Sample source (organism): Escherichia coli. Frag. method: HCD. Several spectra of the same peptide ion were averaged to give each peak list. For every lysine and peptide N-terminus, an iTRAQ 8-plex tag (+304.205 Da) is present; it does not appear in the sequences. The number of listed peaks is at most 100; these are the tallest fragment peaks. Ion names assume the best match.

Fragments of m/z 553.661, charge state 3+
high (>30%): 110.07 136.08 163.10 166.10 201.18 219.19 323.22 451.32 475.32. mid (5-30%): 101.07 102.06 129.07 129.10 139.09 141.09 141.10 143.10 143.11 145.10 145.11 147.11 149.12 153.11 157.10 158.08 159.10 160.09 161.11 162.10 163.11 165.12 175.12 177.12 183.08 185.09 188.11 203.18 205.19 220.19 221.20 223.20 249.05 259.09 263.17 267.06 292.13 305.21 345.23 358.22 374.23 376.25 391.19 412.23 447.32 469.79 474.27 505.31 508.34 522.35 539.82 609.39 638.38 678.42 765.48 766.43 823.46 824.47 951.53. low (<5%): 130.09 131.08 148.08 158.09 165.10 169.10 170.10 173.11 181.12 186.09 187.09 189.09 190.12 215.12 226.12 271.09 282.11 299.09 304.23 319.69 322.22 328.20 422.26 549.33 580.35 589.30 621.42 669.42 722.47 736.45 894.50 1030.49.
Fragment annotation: 451.32: y1, 522.35: y2, 609.39: y3, 765.48: y5, 376.25: b1, 475.32: b2, 638.38: b3, 766.43: b4, 823.46: b5, 894.50: b6, 951.53: b7, 374.23: y5-18^2, 447.32: a2, 101.07: immonium Q, 136.08: immonium Y, 305.21: intact tag, 824.47: b5 isotope
Top hit: AVYQGAGVSAK (0.99)
Bond coverage: 10 of 10; Protein's organism: Escherichia coli; Order taken from the database: none